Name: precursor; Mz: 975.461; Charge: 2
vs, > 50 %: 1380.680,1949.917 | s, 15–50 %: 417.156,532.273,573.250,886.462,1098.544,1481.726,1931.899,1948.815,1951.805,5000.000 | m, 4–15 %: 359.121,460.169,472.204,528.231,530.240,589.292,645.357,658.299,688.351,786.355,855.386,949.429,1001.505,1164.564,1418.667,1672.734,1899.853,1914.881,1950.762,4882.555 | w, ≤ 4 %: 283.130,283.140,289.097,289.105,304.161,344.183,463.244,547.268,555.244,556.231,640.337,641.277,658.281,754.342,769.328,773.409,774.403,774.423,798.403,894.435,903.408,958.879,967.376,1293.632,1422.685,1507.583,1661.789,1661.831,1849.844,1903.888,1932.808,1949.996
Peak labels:
| m/z | ion |
|---|---|
| 304.161 | y2 |
| 532.273 | y4 |
| 645.357 | y5 |
| 773.409 | y6 |
| 1001.505 | y8 |
| 1164.564 | y9 |
| 1661.831 | y13 |
| 289.097 | b2 |
| 417.156 | b3 |
| 530.240 | b4 |
| 658.299 | b5 |
| 786.355 | b6 |
| 949.429 | b7 |
| 641.277 | b5-NH3 |
| 769.328 | b6-NH3 |
| 1949.917 | p |
Ranking:
1) C[Carbamidomethyl]QQLQQYNNQIDLER 0.99
Modified residues: carbamidomethylation on C1 | Elemental formula: C80H128N26O29S | Monoisotopic mass: 1948.9061 Da | Matched intensity: 35% | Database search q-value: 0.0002 | Neutral mass: 1948.907 Da | Stretches of unproven order: C1-Q2, D12-L13, E14-R15

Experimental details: The specimen is from Adineta vaga. The sample: material: whole animal soluble protein extract. Enzyme: trypsin. Recorded on timsTOF Pro.